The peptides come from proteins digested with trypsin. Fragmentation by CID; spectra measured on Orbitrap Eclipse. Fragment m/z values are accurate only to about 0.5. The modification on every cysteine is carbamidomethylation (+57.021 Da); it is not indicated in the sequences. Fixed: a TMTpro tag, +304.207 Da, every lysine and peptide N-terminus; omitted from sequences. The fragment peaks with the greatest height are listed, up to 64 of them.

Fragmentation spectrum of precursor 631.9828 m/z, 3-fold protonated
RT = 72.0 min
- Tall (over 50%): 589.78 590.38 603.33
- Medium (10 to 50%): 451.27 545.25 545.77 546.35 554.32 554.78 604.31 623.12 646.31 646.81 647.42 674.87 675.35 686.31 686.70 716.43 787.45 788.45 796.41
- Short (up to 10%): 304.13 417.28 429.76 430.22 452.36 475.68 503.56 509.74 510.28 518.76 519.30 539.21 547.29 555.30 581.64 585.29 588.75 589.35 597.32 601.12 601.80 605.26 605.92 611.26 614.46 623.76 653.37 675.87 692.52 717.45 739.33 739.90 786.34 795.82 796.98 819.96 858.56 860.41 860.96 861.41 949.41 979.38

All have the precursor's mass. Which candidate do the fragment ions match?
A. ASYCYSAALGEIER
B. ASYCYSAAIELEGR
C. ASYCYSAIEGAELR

(A)

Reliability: 99%
Annotation: {"304.13": "y2", "417.28": "y3", "603.33": "y5", "716.43": "y6", "787.45": "y7", "858.56": "y8", "429.76": "y8(2+)", "786.34": "b4", "949.41": "b5", "554.32": "b7(2+)", "589.78": "b8(2+)", "646.81": "b9(2+)", "674.87": "b10(2+)", "795.82": "b12(2+)", "585.29": "y5-18", "545.25": "b7-18(2+)", "604.31": "y5 iso1", "717.45": "y6 iso1", "788.45": "y7 iso1"}